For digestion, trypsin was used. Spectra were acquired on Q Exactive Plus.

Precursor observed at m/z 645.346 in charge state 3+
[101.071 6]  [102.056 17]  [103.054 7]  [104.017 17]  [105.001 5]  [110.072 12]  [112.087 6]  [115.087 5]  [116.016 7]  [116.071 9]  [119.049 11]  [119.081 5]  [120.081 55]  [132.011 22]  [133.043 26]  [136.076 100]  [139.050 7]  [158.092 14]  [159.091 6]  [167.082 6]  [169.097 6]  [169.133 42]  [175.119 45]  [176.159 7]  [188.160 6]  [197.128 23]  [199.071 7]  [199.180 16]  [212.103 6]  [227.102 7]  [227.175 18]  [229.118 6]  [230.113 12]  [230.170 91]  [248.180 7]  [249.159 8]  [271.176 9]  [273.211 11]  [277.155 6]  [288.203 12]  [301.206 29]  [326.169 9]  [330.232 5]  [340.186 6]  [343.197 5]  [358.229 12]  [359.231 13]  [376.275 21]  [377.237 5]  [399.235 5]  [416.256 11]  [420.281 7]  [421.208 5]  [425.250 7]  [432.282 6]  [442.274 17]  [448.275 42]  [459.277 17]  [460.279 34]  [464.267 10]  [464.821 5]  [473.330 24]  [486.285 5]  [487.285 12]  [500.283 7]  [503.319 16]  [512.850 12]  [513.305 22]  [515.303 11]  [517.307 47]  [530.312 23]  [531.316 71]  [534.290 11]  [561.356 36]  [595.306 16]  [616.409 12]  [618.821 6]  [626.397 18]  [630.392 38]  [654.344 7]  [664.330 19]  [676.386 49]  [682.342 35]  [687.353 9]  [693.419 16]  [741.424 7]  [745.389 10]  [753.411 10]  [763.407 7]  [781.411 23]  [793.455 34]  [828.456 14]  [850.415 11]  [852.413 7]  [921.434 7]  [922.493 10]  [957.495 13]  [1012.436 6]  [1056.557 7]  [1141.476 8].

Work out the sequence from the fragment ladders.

The precursor ion (m/z 645.346, charge 3+) has a neutral mass of 1933.016 Da.

y ions in order from the C-terminus, measured from water plus a proton (19.018):
y1 175.119: +156.101 = R
y? 442.274: +267.155 = a gap, left open
y? 513.305: +71.031 = A
y? 626.397: +113.092 = L/I
y? 741.424: +115.027 = D
y? 828.456: +87.032 = S
y? 957.495: +129.039 = E
y? 1056.557: +99.062 = V
Delta (MH+ - last y): 877.47 = a gap, left open

b ladder from the N-terminus, baseline proton = 1.007:
b1 377.237: +376.230 = F with the terminal +229.16
b2 464.267: +87.030 = S
b3 595.306: +131.039 = M
b4 682.342: +87.036 = S
b5 781.411: +99.069 = V

b 781.411 plus y 1056.557 differs from the neutral mass plus two protons by 97.06 = P

Together the steps give (tmt)-FSMSVPVESDLA[267.155]R, with each open stretch written as its mass. Leu and Ile weigh the same, so both are written L.

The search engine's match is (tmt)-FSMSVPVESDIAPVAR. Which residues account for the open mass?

PVA weighs 267.158, for the gap of 267.155.
Whole peptide: calculated 1933.018 Da, measured 1933.016.

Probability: 99%
Peak identities:
y_1	175.119
y_4	442.274
y_5	513.305
y_6	626.397
y_7	741.424
y_8	828.456
y_9	957.495
y_10	1056.557
b_1	377.237
b_2	464.267
b_3	595.306
b_4	682.342
b_5	781.411
y_1-NH3	158.092
y_4-NH3	425.250
b_4-H2O	664.330
b_5-H2O	763.407
a_4	654.344
a_5	753.411
PVE internal	326.169
immonium E	102.056
immonium R-NH3	112.087
immonium F	120.081
intact tag	230.170